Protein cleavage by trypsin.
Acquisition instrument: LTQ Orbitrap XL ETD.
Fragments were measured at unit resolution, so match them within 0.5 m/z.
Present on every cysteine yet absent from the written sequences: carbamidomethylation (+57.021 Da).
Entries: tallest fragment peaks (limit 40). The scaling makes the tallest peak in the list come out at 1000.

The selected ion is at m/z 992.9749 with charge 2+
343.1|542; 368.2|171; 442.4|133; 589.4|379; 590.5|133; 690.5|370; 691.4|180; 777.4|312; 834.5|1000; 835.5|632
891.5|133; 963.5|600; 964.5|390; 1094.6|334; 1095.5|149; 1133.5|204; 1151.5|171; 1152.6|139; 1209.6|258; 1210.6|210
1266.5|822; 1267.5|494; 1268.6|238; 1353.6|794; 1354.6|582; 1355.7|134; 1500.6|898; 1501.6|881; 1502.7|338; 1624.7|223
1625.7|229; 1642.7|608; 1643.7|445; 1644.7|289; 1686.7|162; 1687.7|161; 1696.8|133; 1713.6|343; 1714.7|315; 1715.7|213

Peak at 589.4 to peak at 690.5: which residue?
The distance between the peaks is 101.1, which fits the residue mass of threonine (T), 101.0.

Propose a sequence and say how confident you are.
AQVSVFSGDMEGSTFVAPR (confidence 99%)

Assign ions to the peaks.
834.5 y8, 1500.6 y14, 1501.6 y14 13C, 1266.5 y12, 1353.6 y13, 835.5 y8 13C, 1642.7 b16, 963.5 y9, 1354.6 y13 13C, 343.1 y3, 1267.5 y12 13C, 1643.7 b16 13C, 964.5 y9 13C, 589.4 y5, 690.5 y6, 1713.6 b17, 1094.6 y10, 1714.7 b17 13C, 777.4 y7, 1209.6 y11, 1624.7 b16-H2O, 1210.6 y11 13C, 1133.5 b11-H2O, 691.4 y6 13C, 368.2 b4-H2O, 1151.5 b11, 1686.7 y16, 1687.7 y16 13C, 1095.5 y10 13C, 1152.6 b11 13C, 891.5 b9, 590.5 y5 13C, 1696.8 b17-NH3, 442.4 y4

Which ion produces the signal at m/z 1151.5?
The ion at m/z 1151.5 is b11, corresponding to the first 11 residues (AQVSVFSGDME), charge 1+.